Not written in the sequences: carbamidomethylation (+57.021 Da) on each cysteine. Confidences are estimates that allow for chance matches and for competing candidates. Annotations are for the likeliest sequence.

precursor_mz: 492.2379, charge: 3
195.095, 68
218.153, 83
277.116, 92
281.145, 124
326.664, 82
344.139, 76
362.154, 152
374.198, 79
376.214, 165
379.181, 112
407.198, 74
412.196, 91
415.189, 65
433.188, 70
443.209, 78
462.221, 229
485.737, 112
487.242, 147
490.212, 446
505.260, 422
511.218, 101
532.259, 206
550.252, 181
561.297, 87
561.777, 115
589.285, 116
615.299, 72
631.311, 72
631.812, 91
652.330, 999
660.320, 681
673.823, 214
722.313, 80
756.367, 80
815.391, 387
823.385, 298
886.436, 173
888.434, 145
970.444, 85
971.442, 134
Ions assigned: y2+ +AK = 218.15, y4+ +AS = 376.21, y5+ +E = 505.26, y6+ +F = 652.33, y6++ = 326.66, y7+ +Y = 815.39, y8+ +A = 886.44, y10++ +HV = 561.78, y12++ +SH = 673.82, b5+ = 490.21, b6+ +V = 589.29, b7+ +A = 660.32, b8+ +Y = 823.39, b8++ = 412.20, b9+ +F = 970.44, b9++ = 485.74, b10++ +E = 550.25, y5-H2O+ = 487.24, a5+ = 462.22, FE internal = 277.12, SHH internal = 362.15, AYFE internal = 511.22
First choice: GASHHVAYFEASAK
ID confidence: confident
Modifications: none; Precursor error: -5.6 ppm; Explained intensity: 76%; Source protein: Ras-related protein R-Ras (RRAS, P10301); Residues: 161-174; Organism: Homo sapiens; Residues whose order the peaks leave open: G1-A2, S3-H4, A11-S12, A13-K14

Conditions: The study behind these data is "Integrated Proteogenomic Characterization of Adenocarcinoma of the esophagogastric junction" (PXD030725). The sample derives from Homo sapiens. Proteins were proteolysed with trypsin. Which instrument? autoflex.